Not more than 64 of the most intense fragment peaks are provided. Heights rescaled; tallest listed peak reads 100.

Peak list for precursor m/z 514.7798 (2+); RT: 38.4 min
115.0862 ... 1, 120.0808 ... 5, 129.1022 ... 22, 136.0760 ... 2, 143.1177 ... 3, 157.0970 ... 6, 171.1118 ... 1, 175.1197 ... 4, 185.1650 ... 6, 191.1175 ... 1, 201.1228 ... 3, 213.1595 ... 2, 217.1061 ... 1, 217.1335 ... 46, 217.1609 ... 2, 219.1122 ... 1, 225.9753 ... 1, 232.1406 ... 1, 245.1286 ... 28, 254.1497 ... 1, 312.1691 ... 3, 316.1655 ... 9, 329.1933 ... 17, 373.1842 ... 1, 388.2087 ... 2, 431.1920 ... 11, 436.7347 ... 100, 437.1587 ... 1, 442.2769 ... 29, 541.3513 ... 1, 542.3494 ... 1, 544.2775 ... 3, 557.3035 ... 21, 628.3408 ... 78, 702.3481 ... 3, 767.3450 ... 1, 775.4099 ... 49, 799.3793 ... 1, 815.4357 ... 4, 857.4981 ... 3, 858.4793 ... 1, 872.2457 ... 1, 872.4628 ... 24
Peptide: GVPFADIPGR
Confidence in the match: 99%
Alternative assignments: n/a
Monoisotopic mass: 1027.5451 Da; Mass error: -0.0 ppm; Cleavages seen: 8 of 9; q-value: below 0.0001; Precursor neutral mass: 1027.545 Da
Fragment ions: F immonium = 120.0808, a2 = 129.1022, b2 = 157.0970, y1 = 175.1197, int. FA-CO = 191.1175, int. PF-CO = 217.1335, int. FA = 219.1122, y2 = 232.1406, int. PF = 245.1286, b3 = 254.1497, y3-NH3 = 312.1691, int. PFA = 316.1655, y3 = 329.1933, y7²⁺ = 388.2087, int. PFAD = 431.1920, y8²⁺ = 436.7347, y4 = 442.2769, int. PFADI = 544.2775, y5 = 557.3035, y6 = 628.3408, y7 = 775.4099, y8 = 872.4628

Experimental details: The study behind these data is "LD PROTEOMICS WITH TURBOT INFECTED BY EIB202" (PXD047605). The analysed material came from Scophthalmus maximus. Sample conditions: material: liver lipid droplets; time: 48 hours post-injection; treatment: PBS injection (control). Peptides were produced with trypsin as the protease. Instrument: Q Exactive HF; fragmentation: HCD.